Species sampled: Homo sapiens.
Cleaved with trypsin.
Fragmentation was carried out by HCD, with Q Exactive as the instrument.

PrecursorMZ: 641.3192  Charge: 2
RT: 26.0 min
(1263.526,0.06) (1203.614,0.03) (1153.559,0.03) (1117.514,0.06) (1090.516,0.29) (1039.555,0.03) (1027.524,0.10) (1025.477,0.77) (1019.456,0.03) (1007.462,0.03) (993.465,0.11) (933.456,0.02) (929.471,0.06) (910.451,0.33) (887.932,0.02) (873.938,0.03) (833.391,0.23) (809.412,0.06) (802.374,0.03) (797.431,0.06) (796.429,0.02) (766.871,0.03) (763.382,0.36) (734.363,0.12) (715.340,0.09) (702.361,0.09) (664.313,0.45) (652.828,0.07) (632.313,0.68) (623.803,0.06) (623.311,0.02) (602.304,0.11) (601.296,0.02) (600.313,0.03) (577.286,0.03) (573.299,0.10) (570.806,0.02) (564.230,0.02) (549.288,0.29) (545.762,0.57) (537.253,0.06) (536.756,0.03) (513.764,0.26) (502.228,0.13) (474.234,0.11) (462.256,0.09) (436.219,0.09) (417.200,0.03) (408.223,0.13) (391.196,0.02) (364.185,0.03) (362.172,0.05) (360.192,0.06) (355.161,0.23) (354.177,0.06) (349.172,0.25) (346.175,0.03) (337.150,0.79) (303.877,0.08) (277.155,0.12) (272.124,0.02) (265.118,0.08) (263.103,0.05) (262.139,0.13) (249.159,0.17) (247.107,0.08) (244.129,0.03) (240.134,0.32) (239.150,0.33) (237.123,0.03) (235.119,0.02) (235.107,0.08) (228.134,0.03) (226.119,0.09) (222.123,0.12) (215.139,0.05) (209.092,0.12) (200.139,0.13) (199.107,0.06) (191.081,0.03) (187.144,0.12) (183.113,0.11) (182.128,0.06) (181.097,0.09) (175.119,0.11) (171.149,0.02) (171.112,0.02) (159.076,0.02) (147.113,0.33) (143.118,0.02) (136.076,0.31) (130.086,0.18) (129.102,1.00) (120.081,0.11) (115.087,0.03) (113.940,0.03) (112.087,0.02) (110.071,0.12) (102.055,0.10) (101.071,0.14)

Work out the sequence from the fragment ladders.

For precursor m/z 641.3192 and charge 2+: neutral mass 1280.624 Da.

y ladder, starting at 19.018 for water plus a proton, read from the C-terminus:
y1 147.113: +128.095 = K
y2 262.139: +115.026 = D
y3 349.172: +87.033 = S
y4 462.256: +113.084 = L/I
y5 549.288: +87.032 = S
y6 664.313: +115.025 = D
y7 763.382: +99.069 = V
y8 910.451: +147.069 = F
y9 1025.477: +115.026 = D
y10 1153.559: +128.082 = K
Delta mass, final y ion to intact peptide (MH+): 128.07 = Q

So the match is QKDFVDSLSDK, and its mass works out to 1280.625 Da. Caveat: nothing in these steps tells L from I.

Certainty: high
Annotated peaks: a1 = 101.071, F immonium = 120.081, y1-H2O = 129.102, y1-NH3 = 130.086, y1 = 147.113, internal-DF-CO = 235.107, b2-H2O = 239.150, b2-NH3 = 240.134, y2-H2O = 244.129, y2 = 262.139, internal-DF = 263.103, y3 = 349.172, b3-H2O = 354.177, b3-NH3 = 355.161, internal-DFV = 362.172, internal-KDF = 391.196, y4 = 462.256, b4-NH3 = 502.228, y5 = 549.288, y10++ = 577.286, b5-H2O = 600.313, b5-NH3 = 601.296, parent-H2O++ = 632.313, y6 = 664.313, b6-H2O = 715.340, y7 = 763.382, b7-H2O = 802.374, y8 = 910.451, b8 = 933.456, y9-H2O = 1007.462, y9 = 1025.477, b10-H2O = 1117.514, y10 = 1153.559